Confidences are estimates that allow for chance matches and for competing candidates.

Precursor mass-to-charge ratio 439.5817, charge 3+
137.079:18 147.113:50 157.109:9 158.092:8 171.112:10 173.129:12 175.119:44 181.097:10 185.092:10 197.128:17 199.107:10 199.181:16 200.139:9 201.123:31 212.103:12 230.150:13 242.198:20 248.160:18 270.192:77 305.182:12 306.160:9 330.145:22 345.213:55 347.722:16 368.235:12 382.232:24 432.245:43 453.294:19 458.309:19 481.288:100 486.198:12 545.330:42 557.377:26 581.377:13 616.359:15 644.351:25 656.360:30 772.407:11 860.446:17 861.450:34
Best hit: RIPNYQLSPTK, 0.99
Modifications: none
Elemental formula: C59H97N17O17
Precursor error: -1.2 ppm
Share of listed intensity explained: 69%
Bonds covered: 8 of 10
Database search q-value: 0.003
From protein: Nibrin (NBN, O60934)
Location: 425-435
Species: Homo sapiens
Observed mass: 1315.723 Da
Specificity: one end was not made by the enzyme
Stretches of unproven order: R1-I2, P3-N4
Fragment annotation: {"147.11": "y1", "248.16": "y2", "345.21": "y3", "432.25": "y4", "545.33": "y5", "270.19": "b2", "481.29": "b4", "644.35": "b5", "772.41": "b6", "230.15": "y2-H2O", "656.36": "y6-NH3", "175.12": "b3-H2O++", "242.20": "a2", "453.29": "a4", "616.36": "a5", "171.11": "internal-PT-CO", "173.13": "internal-LS-CO", "181.10": "internal-PT-H2O", "185.09": "internal-SP", "199.11": "internal-PT", "201.12": "internal-LS", "212.10": "internal-PN"}

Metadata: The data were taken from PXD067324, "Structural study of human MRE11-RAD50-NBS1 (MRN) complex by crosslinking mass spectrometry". The sample was sourced from Homo sapiens. Crosslinking mass spectrometry of purified recombinant human MRE11-RAD50-NBS1 (MRN) complex bound to DNA in the presence of ATM, to support cryo-EM structural models of DNA end sensing. One crosslinked gel sample was injected twice with two stepped collision energy settings. The sample: material: purified recombinant MRN complex with ATM and DNA; strain: Expi293F (expression host); treatment: BS3 crosslinking with 80 bp dsDNA, ATP and ATM; extract: in-gel trypsin digest. enzyme=trypsin. Instrument = Orbitrap Exploris 480. Fragment m/z values are singly charged equivalents where a charge could be assigned, and as recorded otherwise.